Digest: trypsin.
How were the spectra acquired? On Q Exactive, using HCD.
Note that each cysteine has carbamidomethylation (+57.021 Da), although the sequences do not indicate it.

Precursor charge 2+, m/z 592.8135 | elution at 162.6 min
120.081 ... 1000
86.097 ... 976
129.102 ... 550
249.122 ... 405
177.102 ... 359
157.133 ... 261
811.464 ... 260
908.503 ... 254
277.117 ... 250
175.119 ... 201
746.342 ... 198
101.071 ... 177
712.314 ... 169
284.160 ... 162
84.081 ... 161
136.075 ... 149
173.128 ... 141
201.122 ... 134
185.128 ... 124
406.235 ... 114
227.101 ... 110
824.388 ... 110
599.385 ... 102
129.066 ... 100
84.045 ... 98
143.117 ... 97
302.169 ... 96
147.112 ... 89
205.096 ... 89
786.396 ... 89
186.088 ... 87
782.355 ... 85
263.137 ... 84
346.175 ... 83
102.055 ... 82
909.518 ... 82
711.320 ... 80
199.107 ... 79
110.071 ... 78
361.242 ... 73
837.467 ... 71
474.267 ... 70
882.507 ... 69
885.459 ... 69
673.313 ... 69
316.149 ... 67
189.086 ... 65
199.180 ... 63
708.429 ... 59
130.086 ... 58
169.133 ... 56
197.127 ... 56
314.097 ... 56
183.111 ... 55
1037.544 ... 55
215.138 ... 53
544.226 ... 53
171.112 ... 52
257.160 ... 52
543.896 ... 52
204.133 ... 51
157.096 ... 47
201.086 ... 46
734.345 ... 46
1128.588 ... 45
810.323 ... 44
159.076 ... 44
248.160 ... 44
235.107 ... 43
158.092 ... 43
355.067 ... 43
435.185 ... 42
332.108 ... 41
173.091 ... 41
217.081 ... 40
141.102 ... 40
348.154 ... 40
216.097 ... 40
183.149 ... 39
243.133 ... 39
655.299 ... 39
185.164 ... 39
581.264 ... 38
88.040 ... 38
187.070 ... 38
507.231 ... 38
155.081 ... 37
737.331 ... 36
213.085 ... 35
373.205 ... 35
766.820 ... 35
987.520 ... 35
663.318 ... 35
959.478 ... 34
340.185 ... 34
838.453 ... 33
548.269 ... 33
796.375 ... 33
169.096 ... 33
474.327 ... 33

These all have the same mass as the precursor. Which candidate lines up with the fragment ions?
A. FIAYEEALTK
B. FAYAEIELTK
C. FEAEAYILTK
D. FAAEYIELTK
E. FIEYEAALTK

FEAEAYILTK, candidate C.

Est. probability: 99%
Identified fragments: imm E-H2O = 84.045, imm K-NH3 = 84.081, imm L/I = 86.097, imm E = 102.055, imm F = 120.081, y1-H2O = 129.102, y1-NH3 = 130.086, imm Y = 136.075, y1 = 147.112, y2 = 248.160, a2 = 249.122, b2 = 277.117, b3 = 348.154, y3 = 361.242, AEAY internal = 435.185, y4 = 474.327, y6 = 708.429, y7 = 837.467, y8 = 908.503, y9 = 1037.544